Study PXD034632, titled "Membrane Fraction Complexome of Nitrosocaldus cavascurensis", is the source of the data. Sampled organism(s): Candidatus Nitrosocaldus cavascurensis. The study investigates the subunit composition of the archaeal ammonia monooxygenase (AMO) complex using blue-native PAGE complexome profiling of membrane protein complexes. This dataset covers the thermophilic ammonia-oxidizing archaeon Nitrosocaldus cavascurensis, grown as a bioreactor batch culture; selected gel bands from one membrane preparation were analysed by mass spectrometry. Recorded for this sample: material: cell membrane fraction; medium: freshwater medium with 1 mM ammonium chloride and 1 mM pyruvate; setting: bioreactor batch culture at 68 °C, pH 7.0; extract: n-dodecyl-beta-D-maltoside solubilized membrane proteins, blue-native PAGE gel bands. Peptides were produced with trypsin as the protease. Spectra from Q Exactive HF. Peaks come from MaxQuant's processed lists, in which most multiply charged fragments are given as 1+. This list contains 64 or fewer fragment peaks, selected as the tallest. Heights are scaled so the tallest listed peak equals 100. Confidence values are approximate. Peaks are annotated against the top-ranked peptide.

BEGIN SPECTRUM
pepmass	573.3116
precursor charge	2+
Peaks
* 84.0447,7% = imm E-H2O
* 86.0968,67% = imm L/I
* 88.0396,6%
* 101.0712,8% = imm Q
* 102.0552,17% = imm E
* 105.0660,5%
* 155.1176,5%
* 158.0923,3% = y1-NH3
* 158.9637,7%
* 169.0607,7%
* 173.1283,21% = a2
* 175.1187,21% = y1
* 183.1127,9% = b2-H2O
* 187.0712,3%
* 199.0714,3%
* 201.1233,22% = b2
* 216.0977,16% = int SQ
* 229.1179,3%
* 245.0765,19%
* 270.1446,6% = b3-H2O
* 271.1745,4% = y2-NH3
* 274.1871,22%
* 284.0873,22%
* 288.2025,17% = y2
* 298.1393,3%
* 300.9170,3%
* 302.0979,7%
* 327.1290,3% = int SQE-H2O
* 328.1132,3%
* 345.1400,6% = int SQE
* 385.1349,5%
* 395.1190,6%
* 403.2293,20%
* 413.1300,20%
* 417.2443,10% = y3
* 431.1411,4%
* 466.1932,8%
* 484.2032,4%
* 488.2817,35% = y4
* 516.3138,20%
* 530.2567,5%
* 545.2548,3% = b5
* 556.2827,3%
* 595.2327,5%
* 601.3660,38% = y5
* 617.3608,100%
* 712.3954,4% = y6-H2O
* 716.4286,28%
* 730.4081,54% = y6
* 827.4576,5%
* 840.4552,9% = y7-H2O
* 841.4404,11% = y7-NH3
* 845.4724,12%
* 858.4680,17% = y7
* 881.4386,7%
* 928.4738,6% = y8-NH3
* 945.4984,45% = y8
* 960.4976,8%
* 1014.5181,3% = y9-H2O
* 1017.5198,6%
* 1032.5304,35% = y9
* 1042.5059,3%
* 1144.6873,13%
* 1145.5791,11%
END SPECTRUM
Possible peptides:
#1 LSSQELAELR 0.99
Modified residues: none
Monoisotopic mass: 1144.6088 Da
Precursor mass error: -0.1 ppm
Backbone bonds with an ion: 9 of 9
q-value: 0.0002
Protein match: Uncharacterized protein (NCAV_1739, A0A2K5ATC4)
Position in protein: 94-103
Neutral mass: 1144.609 Da
Residues the ladder does not order: none